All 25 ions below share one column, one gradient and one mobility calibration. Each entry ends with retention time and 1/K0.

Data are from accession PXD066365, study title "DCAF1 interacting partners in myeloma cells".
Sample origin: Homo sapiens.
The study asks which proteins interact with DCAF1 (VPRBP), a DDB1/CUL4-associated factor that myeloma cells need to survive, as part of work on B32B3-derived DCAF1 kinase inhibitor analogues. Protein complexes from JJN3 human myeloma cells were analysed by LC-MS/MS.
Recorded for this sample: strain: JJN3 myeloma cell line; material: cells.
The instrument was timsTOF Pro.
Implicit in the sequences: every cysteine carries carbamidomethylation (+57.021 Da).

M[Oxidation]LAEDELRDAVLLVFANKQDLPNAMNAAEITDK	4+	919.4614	110.6	1.074
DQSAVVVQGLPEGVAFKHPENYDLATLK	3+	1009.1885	92.1	1.093
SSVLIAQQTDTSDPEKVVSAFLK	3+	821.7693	100.2	0.946
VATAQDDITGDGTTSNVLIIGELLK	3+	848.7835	107.7	1.033
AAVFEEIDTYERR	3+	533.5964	69.3	0.799
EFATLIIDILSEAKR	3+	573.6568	112.1	0.849
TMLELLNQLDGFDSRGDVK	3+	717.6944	104.2	0.952
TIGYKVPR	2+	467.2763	37.7	0.802
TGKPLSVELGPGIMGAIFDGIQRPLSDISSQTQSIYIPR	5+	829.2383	113.5	1.083
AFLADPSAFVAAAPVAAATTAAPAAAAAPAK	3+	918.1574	102.4	1.148
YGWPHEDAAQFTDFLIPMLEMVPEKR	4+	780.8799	112.7	0.976
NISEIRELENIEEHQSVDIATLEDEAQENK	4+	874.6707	98.0	1.028
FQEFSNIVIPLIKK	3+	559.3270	94.8	0.835
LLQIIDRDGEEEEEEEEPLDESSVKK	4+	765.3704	74.4	0.939
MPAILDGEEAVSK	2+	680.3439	71.5	0.941
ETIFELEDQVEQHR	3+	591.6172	84.9	0.825
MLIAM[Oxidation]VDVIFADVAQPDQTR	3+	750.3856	113.0	0.993
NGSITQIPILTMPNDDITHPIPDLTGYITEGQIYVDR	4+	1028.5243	112.0	1.107
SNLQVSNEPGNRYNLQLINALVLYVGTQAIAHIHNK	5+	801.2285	112.0	0.932
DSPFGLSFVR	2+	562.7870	92.7	0.872
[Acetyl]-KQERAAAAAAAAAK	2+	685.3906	73.3	0.951
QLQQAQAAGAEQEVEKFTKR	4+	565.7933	66.3	0.810
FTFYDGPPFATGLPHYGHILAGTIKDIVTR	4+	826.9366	107.8	1.023
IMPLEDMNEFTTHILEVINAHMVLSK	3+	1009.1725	117.7	1.182
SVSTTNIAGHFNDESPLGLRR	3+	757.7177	69.9	0.938